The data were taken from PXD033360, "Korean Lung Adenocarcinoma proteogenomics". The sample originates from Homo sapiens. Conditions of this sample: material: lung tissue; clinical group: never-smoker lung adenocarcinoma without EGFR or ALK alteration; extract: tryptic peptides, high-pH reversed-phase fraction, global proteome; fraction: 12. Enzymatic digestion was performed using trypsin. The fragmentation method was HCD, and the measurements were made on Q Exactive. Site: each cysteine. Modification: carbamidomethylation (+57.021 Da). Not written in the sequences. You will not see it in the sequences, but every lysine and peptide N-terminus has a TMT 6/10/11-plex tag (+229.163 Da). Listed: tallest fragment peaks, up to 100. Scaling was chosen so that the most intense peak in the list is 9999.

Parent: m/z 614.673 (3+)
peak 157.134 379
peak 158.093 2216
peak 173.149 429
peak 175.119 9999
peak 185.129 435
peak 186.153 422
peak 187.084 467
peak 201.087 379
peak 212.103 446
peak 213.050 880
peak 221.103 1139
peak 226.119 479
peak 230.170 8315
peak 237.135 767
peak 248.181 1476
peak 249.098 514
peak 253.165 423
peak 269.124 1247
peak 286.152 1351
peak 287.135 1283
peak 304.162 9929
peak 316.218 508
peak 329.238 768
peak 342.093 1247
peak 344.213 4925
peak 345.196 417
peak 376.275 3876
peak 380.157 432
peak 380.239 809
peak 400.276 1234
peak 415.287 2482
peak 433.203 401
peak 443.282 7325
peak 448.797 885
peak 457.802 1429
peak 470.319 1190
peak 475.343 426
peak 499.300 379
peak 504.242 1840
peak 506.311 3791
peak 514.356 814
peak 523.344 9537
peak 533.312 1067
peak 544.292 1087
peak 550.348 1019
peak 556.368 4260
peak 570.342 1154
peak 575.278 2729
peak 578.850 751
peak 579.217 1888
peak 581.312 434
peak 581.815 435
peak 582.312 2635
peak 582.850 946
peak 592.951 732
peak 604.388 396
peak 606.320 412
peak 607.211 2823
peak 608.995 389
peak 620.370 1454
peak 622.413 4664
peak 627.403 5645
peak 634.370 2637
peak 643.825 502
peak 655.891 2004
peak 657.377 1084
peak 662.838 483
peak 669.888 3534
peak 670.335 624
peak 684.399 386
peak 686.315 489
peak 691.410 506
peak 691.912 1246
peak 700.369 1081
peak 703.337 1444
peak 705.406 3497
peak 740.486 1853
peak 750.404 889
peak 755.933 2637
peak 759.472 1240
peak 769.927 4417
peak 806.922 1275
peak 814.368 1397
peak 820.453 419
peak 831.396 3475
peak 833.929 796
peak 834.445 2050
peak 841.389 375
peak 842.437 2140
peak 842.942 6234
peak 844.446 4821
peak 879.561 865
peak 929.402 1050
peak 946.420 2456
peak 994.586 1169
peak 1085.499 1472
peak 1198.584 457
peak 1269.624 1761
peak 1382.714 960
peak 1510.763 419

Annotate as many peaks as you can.
y1	175.119
y2	304.162
tag ion	230.170
b2	443.282
b4	627.403
b1	344.213
b12(2+)	769.927
b3	556.368
b7(2+)	506.311
b10(2+)	669.888
b11(2+)	705.406
y7	831.396
y5	575.278
b9(2+)	634.370
a2	415.287
y8	946.420
y1-NH3	158.093
b13(2+)	834.445
b5	740.486
y4	504.242
y11-NH3	1269.624
y9-NH3	1085.499
y6	703.337
y7-NH3	814.368
y2-H2O	286.152
y2-NH3	287.135
b7-NH3	994.586
b8(2+)	570.342
y12(2+)	700.369
y8-NH3	929.402
y12-NH3	1382.714
b6(2+)	448.797
b6-NH3	879.561
a1	316.218
y11(2+)	643.825
y6-NH3	686.315
y10-NH3	1198.584
int(IA)	185.129
y3	433.203
p-NH3(3+)	608.995
int(IA-CO)	157.134
int(AE)	201.087

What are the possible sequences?
NVIALRDQQAAEER
Estimated probability: 99%
Alternatives: none close

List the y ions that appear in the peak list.
y1, y2, y3, y4, y5, y6, y7, y8, y11 and y12.

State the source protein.
Thromboxane-A synthase (TBXAS1, P24557), residues 261 to 274.

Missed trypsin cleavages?
The count is 1, after R6.

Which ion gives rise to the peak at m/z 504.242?
The peak at m/z 504.242 belongs to y4, i.e. the last 4 residues (AEER), charge 1+.